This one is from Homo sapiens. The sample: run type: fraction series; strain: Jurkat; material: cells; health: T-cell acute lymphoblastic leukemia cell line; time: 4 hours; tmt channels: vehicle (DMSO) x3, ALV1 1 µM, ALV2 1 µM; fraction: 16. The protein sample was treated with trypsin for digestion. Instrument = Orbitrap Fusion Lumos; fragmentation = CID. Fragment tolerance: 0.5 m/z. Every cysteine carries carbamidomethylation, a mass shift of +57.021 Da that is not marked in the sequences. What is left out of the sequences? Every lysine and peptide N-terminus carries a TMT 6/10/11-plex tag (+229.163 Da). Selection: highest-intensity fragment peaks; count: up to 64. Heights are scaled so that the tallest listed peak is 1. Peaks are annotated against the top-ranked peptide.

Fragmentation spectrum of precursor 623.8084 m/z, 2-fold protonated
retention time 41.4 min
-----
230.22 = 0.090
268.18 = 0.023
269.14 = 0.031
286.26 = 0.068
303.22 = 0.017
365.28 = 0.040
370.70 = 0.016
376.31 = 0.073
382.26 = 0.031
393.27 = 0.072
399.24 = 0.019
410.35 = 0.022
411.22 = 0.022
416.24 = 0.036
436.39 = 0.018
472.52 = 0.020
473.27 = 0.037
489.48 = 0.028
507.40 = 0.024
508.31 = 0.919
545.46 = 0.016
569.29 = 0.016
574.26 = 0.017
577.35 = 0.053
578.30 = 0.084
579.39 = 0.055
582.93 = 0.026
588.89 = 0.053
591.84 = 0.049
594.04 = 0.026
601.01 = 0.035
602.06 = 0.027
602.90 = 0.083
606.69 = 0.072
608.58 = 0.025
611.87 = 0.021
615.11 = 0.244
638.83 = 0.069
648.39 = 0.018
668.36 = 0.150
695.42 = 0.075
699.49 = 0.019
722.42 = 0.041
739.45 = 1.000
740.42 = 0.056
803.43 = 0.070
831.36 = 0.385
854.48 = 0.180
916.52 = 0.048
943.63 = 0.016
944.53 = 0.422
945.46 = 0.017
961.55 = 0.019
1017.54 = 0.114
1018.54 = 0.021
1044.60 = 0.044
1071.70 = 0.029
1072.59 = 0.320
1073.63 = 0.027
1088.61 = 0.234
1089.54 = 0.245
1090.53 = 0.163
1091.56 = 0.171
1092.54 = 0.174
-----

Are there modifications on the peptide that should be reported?
The answer is no.

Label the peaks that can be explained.
286.26 y2-17 | 303.22 y2 | 365.28 a1 | 393.27 b1 | 416.24 y3 | 508.31 b2 | 615.11 parent-18(2+) | 668.36 b3 | 722.42 y5-17 | 739.45 y5 | 740.42 y5+i | 803.43 a4 | 831.36 b4 | 854.48 y6 | 916.52 a5 | 944.53 b5 | 945.46 b5+i | 1044.60 a6 | 1072.59 b6 | 1073.63 b6+i

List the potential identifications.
{"YDCYLQR": "99%"}

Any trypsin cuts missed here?
Count: 0.

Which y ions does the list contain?
y2, y3, y5 and y6.